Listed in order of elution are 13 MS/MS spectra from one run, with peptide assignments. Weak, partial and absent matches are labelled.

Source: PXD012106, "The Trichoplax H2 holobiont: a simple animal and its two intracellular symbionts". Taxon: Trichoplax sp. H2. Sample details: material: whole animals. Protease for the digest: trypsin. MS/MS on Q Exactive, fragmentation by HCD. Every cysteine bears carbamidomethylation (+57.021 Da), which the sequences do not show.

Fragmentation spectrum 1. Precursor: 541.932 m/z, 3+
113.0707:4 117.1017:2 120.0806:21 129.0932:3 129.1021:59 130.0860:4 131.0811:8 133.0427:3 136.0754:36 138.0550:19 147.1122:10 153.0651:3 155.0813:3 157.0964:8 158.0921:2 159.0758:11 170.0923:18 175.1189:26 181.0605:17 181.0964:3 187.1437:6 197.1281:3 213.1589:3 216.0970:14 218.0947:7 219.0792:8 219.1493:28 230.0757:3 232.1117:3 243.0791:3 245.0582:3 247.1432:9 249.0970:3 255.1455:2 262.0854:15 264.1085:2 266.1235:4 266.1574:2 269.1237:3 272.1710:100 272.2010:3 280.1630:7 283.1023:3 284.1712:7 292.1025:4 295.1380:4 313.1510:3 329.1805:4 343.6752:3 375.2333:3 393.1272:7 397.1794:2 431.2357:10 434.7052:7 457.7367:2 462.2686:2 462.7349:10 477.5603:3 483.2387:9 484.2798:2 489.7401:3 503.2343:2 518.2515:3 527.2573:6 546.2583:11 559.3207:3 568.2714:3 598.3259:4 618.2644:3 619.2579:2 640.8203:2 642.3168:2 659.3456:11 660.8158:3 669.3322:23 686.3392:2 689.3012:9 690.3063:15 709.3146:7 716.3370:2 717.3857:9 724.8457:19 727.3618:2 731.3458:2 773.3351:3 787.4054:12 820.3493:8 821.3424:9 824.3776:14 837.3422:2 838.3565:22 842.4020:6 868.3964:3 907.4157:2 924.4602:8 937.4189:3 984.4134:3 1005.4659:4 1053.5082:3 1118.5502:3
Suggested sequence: not identified

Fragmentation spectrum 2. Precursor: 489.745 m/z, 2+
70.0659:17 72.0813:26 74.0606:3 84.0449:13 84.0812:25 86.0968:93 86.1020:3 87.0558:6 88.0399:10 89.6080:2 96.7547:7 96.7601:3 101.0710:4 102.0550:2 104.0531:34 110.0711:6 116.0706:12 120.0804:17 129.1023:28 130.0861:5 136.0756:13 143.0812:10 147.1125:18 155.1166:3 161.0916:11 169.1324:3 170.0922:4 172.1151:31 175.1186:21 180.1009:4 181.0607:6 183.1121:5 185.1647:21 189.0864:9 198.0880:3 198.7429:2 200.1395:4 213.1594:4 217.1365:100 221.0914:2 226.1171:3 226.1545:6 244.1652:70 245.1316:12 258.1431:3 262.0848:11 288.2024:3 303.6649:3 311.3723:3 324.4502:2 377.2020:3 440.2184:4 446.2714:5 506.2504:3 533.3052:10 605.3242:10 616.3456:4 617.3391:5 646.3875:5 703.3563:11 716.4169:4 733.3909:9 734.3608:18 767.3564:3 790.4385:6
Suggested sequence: MIEVETEK
Confidence: fair
Fragment assignments: a_2 217.1365 | imm L/I 86.0968 | imm M 104.0531 | y_1-H2O 129.1023 | imm V 72.0813 | imm K-NH3 84.0812 | y_6 734.3608 | y_1 147.1125 | imm E-H2O 84.0449 | b_2 245.1316 | y_5 605.3242 | y_1-NH3 130.0861 | imm T 74.0606 | y_2-H2O 258.1431 | y_4 506.2504 | y_3 377.2020 | imm E 102.0550
Likely co-fragmented peptide: STGSLSTLGR, charge 2, m/z 489.76; its peaks: y_1 175.1186 | b_2 189.0864 | y_4 446.2714 | y_5 533.3052 | y_6 646.3875 | y_8 790.4385

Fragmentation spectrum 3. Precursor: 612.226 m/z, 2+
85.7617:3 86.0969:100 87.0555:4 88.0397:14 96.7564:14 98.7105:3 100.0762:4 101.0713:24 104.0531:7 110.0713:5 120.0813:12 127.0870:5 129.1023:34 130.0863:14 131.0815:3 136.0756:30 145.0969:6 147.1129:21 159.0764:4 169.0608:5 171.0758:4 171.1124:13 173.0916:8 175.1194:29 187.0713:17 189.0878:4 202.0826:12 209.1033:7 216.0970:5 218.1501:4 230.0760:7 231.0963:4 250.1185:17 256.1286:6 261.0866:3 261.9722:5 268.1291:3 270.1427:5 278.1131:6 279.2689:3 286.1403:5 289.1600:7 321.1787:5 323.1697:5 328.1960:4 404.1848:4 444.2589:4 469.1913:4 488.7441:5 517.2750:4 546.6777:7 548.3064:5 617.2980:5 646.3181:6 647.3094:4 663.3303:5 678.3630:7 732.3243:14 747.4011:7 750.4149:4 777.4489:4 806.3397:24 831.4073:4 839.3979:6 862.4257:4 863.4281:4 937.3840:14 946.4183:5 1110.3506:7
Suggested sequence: unknown

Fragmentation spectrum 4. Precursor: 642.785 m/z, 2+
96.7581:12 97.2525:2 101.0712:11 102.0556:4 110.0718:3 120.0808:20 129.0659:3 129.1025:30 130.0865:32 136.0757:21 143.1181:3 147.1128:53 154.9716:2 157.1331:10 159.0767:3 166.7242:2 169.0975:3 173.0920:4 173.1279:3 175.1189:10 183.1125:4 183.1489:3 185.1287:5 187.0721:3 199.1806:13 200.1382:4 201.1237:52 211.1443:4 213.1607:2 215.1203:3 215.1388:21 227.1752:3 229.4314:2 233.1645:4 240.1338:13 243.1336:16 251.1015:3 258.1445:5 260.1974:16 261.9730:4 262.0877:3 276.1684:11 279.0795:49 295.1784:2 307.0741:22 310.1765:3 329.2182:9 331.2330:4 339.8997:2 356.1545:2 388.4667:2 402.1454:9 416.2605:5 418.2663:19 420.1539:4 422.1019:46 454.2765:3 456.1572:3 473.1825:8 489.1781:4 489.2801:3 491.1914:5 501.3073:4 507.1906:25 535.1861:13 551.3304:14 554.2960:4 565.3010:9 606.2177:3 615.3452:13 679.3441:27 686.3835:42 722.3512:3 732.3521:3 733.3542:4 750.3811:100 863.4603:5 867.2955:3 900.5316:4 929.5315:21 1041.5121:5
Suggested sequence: no peptide assigned

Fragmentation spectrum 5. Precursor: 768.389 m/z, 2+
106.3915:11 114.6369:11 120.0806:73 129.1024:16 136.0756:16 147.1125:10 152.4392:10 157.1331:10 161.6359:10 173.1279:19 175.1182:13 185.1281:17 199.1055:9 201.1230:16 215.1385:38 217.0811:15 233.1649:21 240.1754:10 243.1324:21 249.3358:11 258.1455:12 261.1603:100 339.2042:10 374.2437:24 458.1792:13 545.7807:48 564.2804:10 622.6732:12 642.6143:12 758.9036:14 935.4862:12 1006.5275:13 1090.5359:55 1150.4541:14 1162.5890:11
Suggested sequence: no confident match

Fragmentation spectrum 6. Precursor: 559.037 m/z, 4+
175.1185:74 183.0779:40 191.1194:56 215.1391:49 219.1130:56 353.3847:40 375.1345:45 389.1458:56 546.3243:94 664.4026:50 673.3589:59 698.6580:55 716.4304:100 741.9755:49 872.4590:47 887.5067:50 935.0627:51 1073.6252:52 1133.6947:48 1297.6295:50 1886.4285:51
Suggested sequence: not identified

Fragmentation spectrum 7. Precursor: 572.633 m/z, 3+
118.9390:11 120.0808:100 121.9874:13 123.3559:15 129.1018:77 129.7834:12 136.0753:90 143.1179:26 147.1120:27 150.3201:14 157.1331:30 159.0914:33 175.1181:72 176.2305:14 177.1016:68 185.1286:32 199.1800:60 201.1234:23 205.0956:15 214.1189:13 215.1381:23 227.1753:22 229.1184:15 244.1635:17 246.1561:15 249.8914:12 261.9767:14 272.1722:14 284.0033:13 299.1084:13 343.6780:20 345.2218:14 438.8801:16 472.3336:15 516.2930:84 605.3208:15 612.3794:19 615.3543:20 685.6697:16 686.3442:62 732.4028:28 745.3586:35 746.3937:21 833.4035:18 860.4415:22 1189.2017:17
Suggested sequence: none found

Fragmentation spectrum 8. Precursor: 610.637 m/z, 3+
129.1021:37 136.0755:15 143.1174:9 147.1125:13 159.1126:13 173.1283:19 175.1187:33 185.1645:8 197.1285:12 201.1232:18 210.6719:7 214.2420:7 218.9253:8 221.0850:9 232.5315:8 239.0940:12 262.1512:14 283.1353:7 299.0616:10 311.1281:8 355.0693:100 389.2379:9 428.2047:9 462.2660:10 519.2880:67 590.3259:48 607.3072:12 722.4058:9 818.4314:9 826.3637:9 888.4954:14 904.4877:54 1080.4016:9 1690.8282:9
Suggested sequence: unassigned

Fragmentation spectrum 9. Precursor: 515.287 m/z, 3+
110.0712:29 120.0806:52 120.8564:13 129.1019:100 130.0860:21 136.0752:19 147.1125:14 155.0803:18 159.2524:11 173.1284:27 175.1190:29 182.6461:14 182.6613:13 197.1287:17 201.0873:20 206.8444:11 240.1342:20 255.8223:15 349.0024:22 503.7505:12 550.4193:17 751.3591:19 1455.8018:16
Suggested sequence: unidentified

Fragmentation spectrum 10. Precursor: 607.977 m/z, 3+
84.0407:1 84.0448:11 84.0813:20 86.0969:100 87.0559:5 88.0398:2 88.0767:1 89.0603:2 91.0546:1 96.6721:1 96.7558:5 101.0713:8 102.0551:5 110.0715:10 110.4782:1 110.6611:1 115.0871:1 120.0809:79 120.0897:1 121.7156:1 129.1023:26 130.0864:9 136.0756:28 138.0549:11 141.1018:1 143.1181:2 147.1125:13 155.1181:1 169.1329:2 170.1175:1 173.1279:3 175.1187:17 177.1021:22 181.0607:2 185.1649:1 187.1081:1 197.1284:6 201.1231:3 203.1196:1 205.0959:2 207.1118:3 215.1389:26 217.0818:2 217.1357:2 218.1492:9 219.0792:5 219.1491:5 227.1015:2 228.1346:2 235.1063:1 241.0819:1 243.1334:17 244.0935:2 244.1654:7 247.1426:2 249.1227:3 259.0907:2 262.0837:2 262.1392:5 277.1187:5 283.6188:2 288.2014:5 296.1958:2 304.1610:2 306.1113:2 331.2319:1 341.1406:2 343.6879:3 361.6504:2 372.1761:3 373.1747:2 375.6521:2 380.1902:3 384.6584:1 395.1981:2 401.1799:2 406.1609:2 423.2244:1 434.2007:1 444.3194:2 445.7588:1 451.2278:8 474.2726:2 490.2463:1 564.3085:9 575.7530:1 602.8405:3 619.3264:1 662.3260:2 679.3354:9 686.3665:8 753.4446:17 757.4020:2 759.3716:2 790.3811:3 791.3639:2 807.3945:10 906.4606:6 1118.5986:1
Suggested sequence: GFYTVHFNVAPVVEDK
Confidence: tentative
Fragment assignments: imm F 120.0809 | imm Y 136.0756 | y_1-H2O 129.1023 | a_2 177.1021 | imm K-NH3 84.0813 | y_1 147.1125 | imm E-H2O 84.0448 | imm H 110.0715 | y_1-NH3 130.0864 | y_6 686.3665 | y_2 262.1392 | imm N 87.0559 | imm E 102.0551 | y_6++ 343.6879 | imm D 88.0398 | y_3-H2O 373.1747 | b_2 205.0959 | y_7 757.4020 | PVV internal 296.1958 | y_4 490.2463
Likely co-fragmented peptide: AM[+15.9949]SIM[+15.9949]NSFVQDIFER, charge 3, m/z 607.28; its peaks: y_1 175.1187 | b_2 219.0792 | y_2 304.1610 | b_3 306.1113 | y_3 451.2278 | y_4 564.3085 | y_5 679.3354 | y_6 807.3945 | y_7 906.4606

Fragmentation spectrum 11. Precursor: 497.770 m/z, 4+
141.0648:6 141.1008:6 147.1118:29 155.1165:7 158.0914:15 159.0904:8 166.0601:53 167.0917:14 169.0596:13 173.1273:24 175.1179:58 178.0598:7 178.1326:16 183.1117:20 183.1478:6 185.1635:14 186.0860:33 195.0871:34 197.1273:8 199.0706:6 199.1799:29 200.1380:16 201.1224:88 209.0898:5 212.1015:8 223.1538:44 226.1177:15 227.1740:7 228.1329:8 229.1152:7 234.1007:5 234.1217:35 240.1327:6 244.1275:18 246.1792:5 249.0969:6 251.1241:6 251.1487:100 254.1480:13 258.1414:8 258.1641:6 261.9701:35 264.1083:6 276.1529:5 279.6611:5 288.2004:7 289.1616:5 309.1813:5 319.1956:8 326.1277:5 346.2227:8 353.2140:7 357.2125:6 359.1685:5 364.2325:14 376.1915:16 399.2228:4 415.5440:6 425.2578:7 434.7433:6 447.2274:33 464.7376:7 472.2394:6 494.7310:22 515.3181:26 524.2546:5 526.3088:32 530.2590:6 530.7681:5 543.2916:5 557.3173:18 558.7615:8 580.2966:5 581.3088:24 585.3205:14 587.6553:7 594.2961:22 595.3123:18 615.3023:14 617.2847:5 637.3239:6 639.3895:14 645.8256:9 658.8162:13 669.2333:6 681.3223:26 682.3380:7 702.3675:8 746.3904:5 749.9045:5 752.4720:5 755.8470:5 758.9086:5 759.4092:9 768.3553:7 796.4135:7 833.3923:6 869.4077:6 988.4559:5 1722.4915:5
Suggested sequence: unassigned

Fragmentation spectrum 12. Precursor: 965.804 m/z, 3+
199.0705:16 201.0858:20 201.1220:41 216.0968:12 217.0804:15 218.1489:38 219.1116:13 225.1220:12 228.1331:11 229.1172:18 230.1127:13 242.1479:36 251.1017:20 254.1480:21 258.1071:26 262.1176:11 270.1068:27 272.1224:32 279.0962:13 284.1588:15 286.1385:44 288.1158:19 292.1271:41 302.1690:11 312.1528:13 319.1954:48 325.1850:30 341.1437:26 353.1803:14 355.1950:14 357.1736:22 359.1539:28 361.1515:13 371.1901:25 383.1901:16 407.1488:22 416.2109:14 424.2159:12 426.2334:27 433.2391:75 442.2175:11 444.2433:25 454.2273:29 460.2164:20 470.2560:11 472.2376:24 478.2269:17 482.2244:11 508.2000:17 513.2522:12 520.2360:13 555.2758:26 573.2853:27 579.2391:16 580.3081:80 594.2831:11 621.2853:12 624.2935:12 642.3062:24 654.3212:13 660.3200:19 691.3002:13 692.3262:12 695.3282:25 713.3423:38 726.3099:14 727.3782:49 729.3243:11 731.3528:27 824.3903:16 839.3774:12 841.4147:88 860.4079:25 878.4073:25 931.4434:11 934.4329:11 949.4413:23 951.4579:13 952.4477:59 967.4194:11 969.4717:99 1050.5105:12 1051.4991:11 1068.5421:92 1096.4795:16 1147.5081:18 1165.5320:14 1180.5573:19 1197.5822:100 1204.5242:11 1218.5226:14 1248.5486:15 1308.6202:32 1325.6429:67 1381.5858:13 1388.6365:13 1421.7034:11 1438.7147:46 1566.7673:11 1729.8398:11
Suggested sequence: no reliable match

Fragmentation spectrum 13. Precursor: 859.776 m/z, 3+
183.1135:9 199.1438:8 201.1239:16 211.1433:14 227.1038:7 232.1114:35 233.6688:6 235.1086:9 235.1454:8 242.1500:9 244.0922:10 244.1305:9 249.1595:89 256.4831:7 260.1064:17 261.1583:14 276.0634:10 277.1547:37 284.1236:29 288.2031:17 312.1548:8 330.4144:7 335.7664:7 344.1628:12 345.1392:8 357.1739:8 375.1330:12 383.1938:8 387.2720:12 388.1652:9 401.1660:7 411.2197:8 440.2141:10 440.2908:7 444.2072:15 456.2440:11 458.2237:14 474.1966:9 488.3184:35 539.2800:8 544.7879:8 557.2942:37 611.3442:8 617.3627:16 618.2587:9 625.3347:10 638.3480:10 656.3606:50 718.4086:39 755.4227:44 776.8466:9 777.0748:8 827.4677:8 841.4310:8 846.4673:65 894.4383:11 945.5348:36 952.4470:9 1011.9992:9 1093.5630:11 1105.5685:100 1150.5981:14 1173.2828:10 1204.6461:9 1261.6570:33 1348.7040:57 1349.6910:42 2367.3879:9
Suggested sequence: none found